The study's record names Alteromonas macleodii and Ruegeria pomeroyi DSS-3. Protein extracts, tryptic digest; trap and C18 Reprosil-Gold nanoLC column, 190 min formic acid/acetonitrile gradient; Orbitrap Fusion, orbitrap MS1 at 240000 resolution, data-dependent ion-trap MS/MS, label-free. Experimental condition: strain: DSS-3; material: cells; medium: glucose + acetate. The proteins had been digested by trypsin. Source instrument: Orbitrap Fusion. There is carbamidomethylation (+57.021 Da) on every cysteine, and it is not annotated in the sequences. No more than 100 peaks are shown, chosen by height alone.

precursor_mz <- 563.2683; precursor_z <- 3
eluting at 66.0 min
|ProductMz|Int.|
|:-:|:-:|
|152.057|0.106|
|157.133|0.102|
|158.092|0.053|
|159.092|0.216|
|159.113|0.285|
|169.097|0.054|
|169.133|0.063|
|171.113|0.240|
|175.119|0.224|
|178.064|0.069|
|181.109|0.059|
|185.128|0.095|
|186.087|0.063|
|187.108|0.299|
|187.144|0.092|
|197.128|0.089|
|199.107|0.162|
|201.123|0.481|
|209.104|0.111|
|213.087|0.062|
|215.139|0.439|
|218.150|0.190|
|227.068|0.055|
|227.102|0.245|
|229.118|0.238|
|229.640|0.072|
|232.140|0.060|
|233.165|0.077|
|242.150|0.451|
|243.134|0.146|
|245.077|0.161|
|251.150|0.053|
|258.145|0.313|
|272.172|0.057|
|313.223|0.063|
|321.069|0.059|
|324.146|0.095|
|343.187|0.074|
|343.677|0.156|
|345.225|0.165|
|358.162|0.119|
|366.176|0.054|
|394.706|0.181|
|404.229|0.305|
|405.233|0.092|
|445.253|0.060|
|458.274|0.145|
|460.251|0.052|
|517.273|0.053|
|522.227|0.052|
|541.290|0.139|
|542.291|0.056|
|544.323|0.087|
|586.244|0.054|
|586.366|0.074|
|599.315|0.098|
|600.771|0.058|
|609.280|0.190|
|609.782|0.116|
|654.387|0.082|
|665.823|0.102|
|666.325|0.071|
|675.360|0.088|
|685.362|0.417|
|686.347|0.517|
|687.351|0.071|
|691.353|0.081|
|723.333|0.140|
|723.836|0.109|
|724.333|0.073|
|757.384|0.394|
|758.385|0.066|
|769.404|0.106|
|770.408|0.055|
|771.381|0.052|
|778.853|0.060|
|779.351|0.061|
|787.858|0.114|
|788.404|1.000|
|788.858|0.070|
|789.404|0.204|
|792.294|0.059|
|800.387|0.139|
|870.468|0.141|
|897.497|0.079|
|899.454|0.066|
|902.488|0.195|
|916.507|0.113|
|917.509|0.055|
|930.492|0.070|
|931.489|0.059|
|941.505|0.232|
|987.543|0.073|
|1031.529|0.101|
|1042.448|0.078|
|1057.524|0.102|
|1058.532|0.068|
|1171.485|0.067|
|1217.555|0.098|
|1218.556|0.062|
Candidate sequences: {"IEDICCKDIHWAK": "high, 99%"}
Monoisotopic mass: 1686.7858 Da
Precursor mass error: -1.6 ppm
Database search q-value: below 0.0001
Protein match: FeS assembly protein SufD (SPO2017, Q5LRV6)
Residues: 110-122
Residues whose order the peaks leave open: D8-I9, A12-K13
What each peak is: 218.150 [y_2], 404.229 [y_3], 541.290 [y_4], 769.404 [y_6], 897.497 [y_7], 1057.524 [y_8], 1217.555 [y_9], 609.280 [y_9^2], 665.823 [y_10^2], 723.333 [y_11^2], 787.858 [y_12^2], 243.134 [b_2], 358.162 [b_3], 201.123 [y_2-17], 600.771 [y_9-17^2], 778.853 [y_12-18^2], 215.139 [a_2], 366.176 [internal-DIH], 159.092 [imm. W], 405.233 [y_3 iso1], 542.291 [y_4 iso1], 609.782 [y_9^2 iso1], 666.325 [y_10^2 iso1], 723.836 [y_11^2 iso1], 724.333 [y_11^2 iso2], 770.408 [y_6 iso1], 779.351 [y_12-18^2 iso1], 1058.532 [y_8 iso1], 1218.556 [y_9 iso1]